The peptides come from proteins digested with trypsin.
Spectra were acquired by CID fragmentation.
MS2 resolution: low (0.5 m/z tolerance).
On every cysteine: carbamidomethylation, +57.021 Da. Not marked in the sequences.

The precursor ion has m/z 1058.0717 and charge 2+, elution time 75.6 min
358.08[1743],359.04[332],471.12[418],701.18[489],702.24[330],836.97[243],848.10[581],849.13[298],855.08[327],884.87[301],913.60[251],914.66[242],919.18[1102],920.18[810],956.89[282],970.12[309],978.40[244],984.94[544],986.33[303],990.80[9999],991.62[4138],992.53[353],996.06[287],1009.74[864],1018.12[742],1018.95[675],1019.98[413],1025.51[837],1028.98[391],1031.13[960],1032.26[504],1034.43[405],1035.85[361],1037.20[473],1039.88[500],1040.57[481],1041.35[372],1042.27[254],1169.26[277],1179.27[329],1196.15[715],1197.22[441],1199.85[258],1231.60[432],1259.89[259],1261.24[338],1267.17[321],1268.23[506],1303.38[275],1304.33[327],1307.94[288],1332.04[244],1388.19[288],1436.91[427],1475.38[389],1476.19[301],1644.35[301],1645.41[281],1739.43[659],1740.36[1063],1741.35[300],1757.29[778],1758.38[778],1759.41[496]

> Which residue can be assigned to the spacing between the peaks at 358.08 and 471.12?
The residue mass of leucine or isoleucine (L/I) is 113.08, which matches the gap of 113.04.

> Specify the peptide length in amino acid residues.
Length: 20 residues.

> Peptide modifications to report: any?
No.

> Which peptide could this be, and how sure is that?
VQVLAESGADLIAFETIPNK 0.99

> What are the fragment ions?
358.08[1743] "y3",359.04[332] "y3 isotope",471.12[418] "y4",701.18[489] "y6",702.24[330] "n/a",836.97[243] "n/a",848.10[581] "y7",849.13[298] "y7 isotope",855.08[327] "b9",884.87[301] "n/a",913.60[251] "n/a",914.66[242] "n/a",919.18[1102] "y8",920.18[810] "y8 isotope",956.89[282] "n/a",970.12[309] "b10",978.40[244] "n/a",984.94[544] "n/a",986.33[303] "n/a",990.80[9999] "n/a",991.62[4138] "n/a",992.53[353] "n/a",996.06[287] "n/a",1009.74[864] "n/a",1018.12[742] "n/a",1018.95[675] "n/a",1019.98[413] "n/a",1025.51[837] "n/a",1028.98[391] "n/a",1031.13[960] "n/a",1032.26[504] "n/a",1034.43[405] "n/a",1035.85[361] "n/a",1037.20[473] "n/a",1039.88[500] "n/a",1040.57[481] "n/a",1041.35[372] "n/a",1042.27[254] "n/a",1169.26[277] "n/a",1179.27[329] "b12-NH3",1196.15[715] "n/a",1197.22[441] "n/a",1199.85[258] "n/a",1231.60[432] "n/a",1259.89[259] "n/a",1261.24[338] "n/a",1267.17[321] "n/a",1268.23[506] "n/a",1303.38[275] "n/a",1304.33[327] "n/a",1307.94[288] "n/a",1332.04[244] "n/a",1388.19[288] "n/a",1436.91[427] "n/a",1475.38[389] "n/a",1476.19[301] "n/a",1644.35[301] "n/a",1645.41[281] "n/a",1739.43[659] "n/a",1740.36[1063] "n/a",1741.35[300] "n/a",1757.29[778] "n/a",1758.38[778] "n/a",1759.41[496] "n/a"

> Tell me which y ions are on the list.
y3, y4, y6, y7 and y8.

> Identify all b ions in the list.
b9 and b10.